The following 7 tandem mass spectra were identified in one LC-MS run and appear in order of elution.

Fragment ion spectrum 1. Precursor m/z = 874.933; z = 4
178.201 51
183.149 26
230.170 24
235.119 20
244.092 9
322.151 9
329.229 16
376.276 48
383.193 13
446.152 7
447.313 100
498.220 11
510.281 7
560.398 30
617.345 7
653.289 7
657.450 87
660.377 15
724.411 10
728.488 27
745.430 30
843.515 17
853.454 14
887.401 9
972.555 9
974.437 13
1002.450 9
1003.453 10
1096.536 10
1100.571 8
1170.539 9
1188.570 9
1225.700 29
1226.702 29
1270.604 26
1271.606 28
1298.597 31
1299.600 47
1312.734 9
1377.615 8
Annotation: cleaved tag = 230.170 | PH internal = 235.119 | NE internal = 244.092 | SPH internal = 322.151 | y4^2 = 329.229 | y1 = 376.276 | PGVE internal = 383.193 | b4 = 446.152 | y2 = 447.313 | PGVED internal = 498.220 | y3 = 560.398 | y4 = 657.450 | y5 = 728.488 | y6 = 843.515 | y7 = 972.555 | b9 = 1002.450 | b9 13C = 1003.453 | b11 = 1170.539 | y10 = 1225.700 | y10 13C = 1226.702 | a12 = 1270.604 | a12 13C = 1271.606 | b12 = 1298.597 | b12 13C = 1299.600 | y11 = 1312.734
Matches:
* SDNEETLGRPAQPPNAGESPHSPGVEDAPIAK(+229.16) (confidence 90%)
Monoisotopic mass: 3495.7069 Da
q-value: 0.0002

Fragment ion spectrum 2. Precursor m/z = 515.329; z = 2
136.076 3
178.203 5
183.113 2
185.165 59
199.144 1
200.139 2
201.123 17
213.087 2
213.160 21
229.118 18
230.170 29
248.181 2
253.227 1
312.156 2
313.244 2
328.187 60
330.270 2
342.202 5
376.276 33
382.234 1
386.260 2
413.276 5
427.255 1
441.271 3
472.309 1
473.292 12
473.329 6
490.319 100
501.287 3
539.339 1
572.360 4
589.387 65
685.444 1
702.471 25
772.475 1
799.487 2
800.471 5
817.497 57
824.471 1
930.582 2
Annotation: a2 = 185.165 | ID-28 internal = 201.123 | b2 = 213.160 | ID internal = 229.118 | cleaved tag = 230.170 | b3 = 328.187 | IDL internal = 342.202 | y1 = 376.276 | a4 = 413.276 | b4 = 441.271 | y2-18 = 472.309 | y2-17 = 473.292 | y2 = 490.319 | y3-17 = 572.360 | y3 = 589.387 | y4-17 = 685.444 | y4 = 702.471 | y5-18 = 799.487 | y5-17 = 800.471 | y5 = 817.497 | y6 = 930.582
Matches:
* VIDLVNK(+229.16) (confidence 99%)
Monoisotopic mass: 1028.6433 Da
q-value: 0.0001

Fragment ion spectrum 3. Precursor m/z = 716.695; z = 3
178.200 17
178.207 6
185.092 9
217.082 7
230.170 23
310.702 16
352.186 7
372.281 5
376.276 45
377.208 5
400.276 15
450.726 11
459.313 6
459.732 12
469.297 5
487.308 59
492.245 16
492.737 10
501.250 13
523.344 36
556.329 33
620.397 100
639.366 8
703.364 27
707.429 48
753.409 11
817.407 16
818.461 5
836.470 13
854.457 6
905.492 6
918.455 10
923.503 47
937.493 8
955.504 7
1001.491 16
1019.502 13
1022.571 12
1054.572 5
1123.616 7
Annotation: SP internal = 185.092 | SE internal = 217.082 | cleaved tag = 230.170 | y3^2 = 310.702 | a2 = 372.281 | y1 = 376.276 | b2 = 400.276 | a3 = 459.313 | b3-18 = 469.297 | b3 = 487.308 | y2 = 523.344 | y3 = 620.397 | y4 = 707.429 | y5-18 = 818.461 | y5 = 836.470 | y6-18 = 905.492 | y6 = 923.503 | y7 = 1022.571 | y8 = 1123.616
Matches:
* (+229.16)-GISC(+57.02)M(+31.99)NTTVSESPFK(+229.16) (confidence 90%)
Monoisotopic mass: 2147.0644 Da
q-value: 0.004

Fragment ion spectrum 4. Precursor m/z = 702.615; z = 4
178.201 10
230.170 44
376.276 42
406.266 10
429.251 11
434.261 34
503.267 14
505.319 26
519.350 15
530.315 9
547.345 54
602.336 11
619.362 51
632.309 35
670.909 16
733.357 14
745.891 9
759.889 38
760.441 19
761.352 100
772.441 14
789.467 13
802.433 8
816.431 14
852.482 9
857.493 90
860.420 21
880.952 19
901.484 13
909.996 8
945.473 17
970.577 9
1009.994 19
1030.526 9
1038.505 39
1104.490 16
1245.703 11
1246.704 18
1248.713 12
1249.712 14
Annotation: cleaved tag = 230.170 | y1 = 376.276 | b3 = 503.267 | y2 = 505.319 | DGK(+229.16) internal = 530.315 | y3-17 = 602.336 | y3 = 619.362 | b4 = 632.309 | a5 = 733.357 | b10^2 = 759.889 | b5 = 761.352 | y5-17 = 772.441 | y5 = 789.467 | b11^2 = 816.431 | y11^2 = 852.482 | b6 = 860.420 | b12^2 = 880.952 | y6-17 = 901.484 | y12^2 = 909.996 | b13^2 = 945.473 | b14^2 = 1009.994 | y7-17 = 1030.526 | b15^2 = 1038.505 | b8 = 1104.490
Matches:
* (+229.16)-DTGEEVEDGK(+229.16)IEEEGLNEK(+229.16) (confidence 99%)
Monoisotopic mass: 2806.4329 Da
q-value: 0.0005

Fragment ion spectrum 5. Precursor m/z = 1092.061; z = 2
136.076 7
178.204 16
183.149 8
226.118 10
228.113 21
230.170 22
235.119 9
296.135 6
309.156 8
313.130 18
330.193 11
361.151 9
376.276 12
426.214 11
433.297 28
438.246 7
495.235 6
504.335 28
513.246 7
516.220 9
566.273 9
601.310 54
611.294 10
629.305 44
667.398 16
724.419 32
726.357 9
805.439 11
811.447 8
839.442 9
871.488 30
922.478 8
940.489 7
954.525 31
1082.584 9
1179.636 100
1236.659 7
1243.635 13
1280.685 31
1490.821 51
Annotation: Imm-Y = 136.076 | cleaved tag = 230.170 | SAH internal = 296.135 | y1 = 376.276 | y2 = 433.297 | y3 = 504.335 | a6 = 601.310 | b6-18 = 611.294 | b6 = 629.305 | y4 = 667.398 | y5 = 724.419 | b7 = 726.357 | a8 = 811.447 | b8 = 839.442 | y6 = 871.488 | b9-18 = 922.478 | b9 = 940.489 | y7-64 = 954.525 | y8-64 = 1082.584 | y9-64 = 1179.636 | y9 = 1243.635 | y10-64 = 1280.685 | y12-64 = 1490.821
Matches:
* YGLSAHPITPQM(+15.99)FGYAGK(+229.16) (confidence 95%)
Monoisotopic mass: 2182.1084 Da
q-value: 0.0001

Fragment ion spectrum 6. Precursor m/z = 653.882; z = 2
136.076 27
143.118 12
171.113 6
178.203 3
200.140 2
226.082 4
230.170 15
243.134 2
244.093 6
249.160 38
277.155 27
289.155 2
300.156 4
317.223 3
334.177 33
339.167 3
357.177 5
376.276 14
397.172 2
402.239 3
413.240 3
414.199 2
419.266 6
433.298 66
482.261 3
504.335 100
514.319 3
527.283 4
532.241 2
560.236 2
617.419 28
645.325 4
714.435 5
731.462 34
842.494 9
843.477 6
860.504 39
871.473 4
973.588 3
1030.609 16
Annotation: Imm-Y = 136.076 | LG-28 internal = 143.118 | LG internal = 171.113 | EN-18 internal = 226.082 | cleaved tag = 230.170 | IE internal = 243.134 | EN internal = 244.093 | a2 = 249.160 | b2 = 277.155 | GIE internal = 300.156 | b3 = 334.177 | IEN-18 internal = 339.167 | IEN internal = 357.177 | y1 = 376.276 | LGIE internal = 413.240 | GIEN internal = 414.199 | y2 = 433.298 | y3 = 504.335 | y4 = 617.419 | y5-17 = 714.435 | y5 = 731.462 | y6-18 = 842.494 | y6-17 = 843.477 | y6 = 860.504 | y7 = 973.588 | y8 = 1030.609
Matches:
* YLGIENLAGK(+229.16) (confidence 99%)
Monoisotopic mass: 1305.7495 Da
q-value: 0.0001

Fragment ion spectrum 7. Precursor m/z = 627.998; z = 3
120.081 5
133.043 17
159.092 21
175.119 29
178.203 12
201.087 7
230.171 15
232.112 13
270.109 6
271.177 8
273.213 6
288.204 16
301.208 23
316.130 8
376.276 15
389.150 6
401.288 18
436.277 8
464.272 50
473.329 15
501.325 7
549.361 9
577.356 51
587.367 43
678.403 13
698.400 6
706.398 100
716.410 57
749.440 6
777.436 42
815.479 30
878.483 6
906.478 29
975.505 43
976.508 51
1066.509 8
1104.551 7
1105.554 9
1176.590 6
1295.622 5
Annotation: Imm-C(cam) = 133.043 | Imm-W = 159.092 | y1 = 175.119 | EA internal = 201.087 | cleaved tag = 230.171 | y2-17 = 271.177 | a1 = 273.213 | y2 = 288.204 | b1 = 301.208 | EW internal = 316.130 | EC(+57.02)V internal = 389.150 | y3 = 401.288 | a2 = 436.277 | b2 = 464.272 | a3 = 549.361 | b3 = 577.356 | y4 = 587.367 | a4 = 678.403 | y5-18 = 698.400 | b4 = 706.398 | y5 = 716.410 | a5 = 749.440 | b5 = 777.436 | y6 = 815.479 | a6 = 878.483 | b6 = 906.478 | y7 = 975.505 | y7 13C = 976.508 | b7 = 1066.509 | y8 = 1104.551 | y8 13C = 1105.554
Matches:
* (+229.16)-AYLEAEC(+57.02)VEWLLR selected as M+1 (confidence 99%)
Monoisotopic mass: 1879.9705 Da
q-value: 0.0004

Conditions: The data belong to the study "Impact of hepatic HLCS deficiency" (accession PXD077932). Taxon: Mus musculus. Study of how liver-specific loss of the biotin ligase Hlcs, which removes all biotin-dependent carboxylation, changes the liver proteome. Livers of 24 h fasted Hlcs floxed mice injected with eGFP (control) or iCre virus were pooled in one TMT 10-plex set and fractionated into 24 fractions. Sample details: run type: fraction series; material: liver; genotype: Hlcs floxed; time: 24 h fasted; tmt mix: eGFP-injected control and iCre-injected Hlcs liver knockout; fraction: 4. Digestion of the proteins employed trypsin. Fragmentation by HCD; spectra measured on Orbitrap Fusion Lumos.